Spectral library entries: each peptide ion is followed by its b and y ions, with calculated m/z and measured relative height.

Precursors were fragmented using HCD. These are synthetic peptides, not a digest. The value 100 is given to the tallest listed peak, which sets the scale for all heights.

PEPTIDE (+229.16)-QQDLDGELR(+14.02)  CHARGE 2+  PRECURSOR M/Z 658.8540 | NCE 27
189.135 28 y1
302.219 100 y2
358.229 18 b1
486.287 7 b2
488.283 84 y4
601.314 54 b3
603.310 4 y5
714.398 6 b4
716.394 43 y6
829.425 71 b5
831.421 9 y7
886.447 3 b6
959.479 9 y8
1015.489 64 b7
1128.573 17 b8

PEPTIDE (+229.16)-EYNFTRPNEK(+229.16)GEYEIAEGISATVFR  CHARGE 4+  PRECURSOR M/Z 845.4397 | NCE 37
175.119 43 y1
322.187 7 y2
359.213 17 b1
421.256 7 y3
490.264 5 y9 2+
520.772 17 b6 2+
522.303 14 y4
593.341 14 y5
636.319 17 b3
642.004 24 b12 3+
680.373 79 y6
690.841 5 b9 2+
696.358 12 b13 3+
739.372 100 b14 3+
777.067 43 b15 3+
780.408 5 y19 3+
783.387 10 b4
793.457 17 y7
800.746 38 b16 3+
832.441 5 y20 3+
843.760 40 b17 3+
850.478 64 y8
862.767 50 b18 3+
884.435 12 b5
900.462 10 b19 3+
929.473 10 b20 3+
953.152 2 b21 3+
962.502 14 b12 2+
979.521 43 y9
1000.039 5 y16 2+
1007.515 10 y24 3+
1040.536 2 b6
1050.558 57 y10
1108.555 21 b14 2+
1121.581 5 y18 2+
1163.642 17 y11
1165.097 5 b15 2+
1170.108 14 y19 2+
1200.615 5 b16 2+
1292.684 5 y12
1293.647 10 b18 2+
1455.748 5 y13

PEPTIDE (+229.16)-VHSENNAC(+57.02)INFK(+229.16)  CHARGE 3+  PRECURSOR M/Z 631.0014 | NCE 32
233.652 2 b2 2+
277.168 3 b3 2+
319.197 1 y3 2+
329.239 4 b1
341.690 6 b4 2+
376.276 35 y1
398.711 22 b5 2+
455.733 88 b6 2+
466.298 14 b2
491.251 100 b7 2+
523.344 41 y2
553.330 5 b3
571.267 25 b8 2+
627.809 2 b9 2+
637.387 95 y3
682.372 10 b4
684.830 3 b10 2+
750.471 39 y4
758.364 1 b11 2+
796.415 7 b5
910.502 34 y5
981.495 20 b7
1095.582 1 y7
1141.526 4 b8

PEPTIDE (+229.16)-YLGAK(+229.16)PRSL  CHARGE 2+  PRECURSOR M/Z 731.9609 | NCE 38
393.234 100 b1
472.288 37 y4
479.306 6 y7 2+
496.321 22 b5 2+
506.318 40 b2
535.848 12 y8 2+
563.339 13 b3
622.898 26 b7 2+
634.376 13 b4
666.414 12 b8 2+
829.546 9 y5
900.583 6 y6
957.604 60 y7
991.634 10 b5
1070.688 50 y8

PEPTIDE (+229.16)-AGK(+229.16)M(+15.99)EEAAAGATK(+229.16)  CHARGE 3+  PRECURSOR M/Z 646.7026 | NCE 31
301.207 13 b1
376.276 33 y1
431.765 10 b4 2+
477.323 44 y2
496.286 31 b5 2+
548.361 21 y3
560.807 52 b6 2+
596.326 57 b7 2+
605.382 100 y4
631.844 77 b8 2+
667.363 81 b9 2+
676.419 70 y5
695.874 26 b10 2+
731.392 24 b11 2+
747.456 38 y6
781.916 11 b12 2+
790.940 7 y11 2+
818.493 47 y7
947.536 19 y8
1076.578 6 y9

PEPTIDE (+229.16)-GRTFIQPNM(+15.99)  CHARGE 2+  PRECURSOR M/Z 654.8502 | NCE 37
166.053 13 y1
280.096 19 y2
287.192 1 b1
346.208 14 b4 2+
377.149 26 y3
402.750 16 b5 2+
443.293 8 b2
466.779 100 b6 2+
515.306 29 b7 2+
544.340 3 b3
572.327 47 b8 2+
691.409 20 b4
804.493 48 b5
932.552 91 b6
1143.647 8 b8

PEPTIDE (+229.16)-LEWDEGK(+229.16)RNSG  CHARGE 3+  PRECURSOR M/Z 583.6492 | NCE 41
163.071 4 y2
343.254 29 b1
424.251 32 y6 2+
433.215 6 y4
472.297 57 b2
488.772 98 y7 2+
546.286 5 y8 2+
639.325 22 y9 2+
658.376 20 b3
658.866 9 b7 2+
703.847 16 y10 2+
773.403 100 b4
847.495 3 y6
902.446 12 b5
1091.564 7 y8
1277.644 8 y9
1406.686 7 y10

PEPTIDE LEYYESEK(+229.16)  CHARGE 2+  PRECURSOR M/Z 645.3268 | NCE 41
243.134 100 b2
376.276 64 y1
406.197 8 b3
505.318 30 y2
592.350 88 y3
721.393 60 y4
884.456 29 y5
1047.520 8 y6

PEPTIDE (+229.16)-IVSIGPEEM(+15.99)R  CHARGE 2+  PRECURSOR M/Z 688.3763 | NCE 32
175.119 75 y1
322.154 16 y2
343.254 100 b1
442.323 60 b2
451.197 10 y3
529.355 48 b3
642.439 44 b4
677.292 7 y5
699.460 60 b5
734.314 11 y6
847.398 7 y7
925.556 33 b7
934.430 23 y8
1033.498 31 y9
1054.598 41 b8
1201.634 15 b9

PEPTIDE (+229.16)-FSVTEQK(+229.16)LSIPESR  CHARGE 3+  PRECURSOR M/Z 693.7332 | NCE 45
175.119 52 y1
262.151 100 y2
377.239 33 b1
391.194 3 y3
464.271 48 b2
488.246 50 y4
563.339 30 b3
579.856 2 y8 2+
601.330 11 y5
639.877 31 b7 2+
643.885 3 y9 2+
664.387 23 b4
688.362 19 y6
696.419 16 b8 2+
708.406 2 y10 2+
739.935 16 b9 2+
758.930 2 y11 2+
793.429 22 b5
796.477 1 b10 2+
801.446 18 y7
808.464 2 y12 2+
851.980 3 y13 2+
921.488 20 b6
953.040 2 b13 2+
1158.704 3 y8
1286.763 3 y9
1415.806 2 y10
1516.853 3 y11

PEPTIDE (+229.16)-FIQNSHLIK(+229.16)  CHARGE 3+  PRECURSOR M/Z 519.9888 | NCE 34
370.255 18 y4 2+
376.276 43 y1
377.239 4 b1
413.771 4 y5 2+
478.761 52 b6 2+
489.360 100 y2
534.822 1 y7 2+
535.303 18 b7 2+
591.364 1 y8 2+
591.845 4 b8 2+
602.444 60 y3
618.381 16 b3
732.424 16 b4
739.503 7 y4
819.456 34 b5
826.535 1 y5
956.515 1 b6

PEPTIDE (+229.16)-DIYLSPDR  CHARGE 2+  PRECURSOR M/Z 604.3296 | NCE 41
175.119 100 y1
290.146 2 y2
345.197 73 b1
387.199 15 y3
458.281 52 b2
474.231 11 y4
587.315 6 y5
621.345 70 b3
734.429 26 b4
750.378 11 y6
821.461 13 b5
863.462 40 y7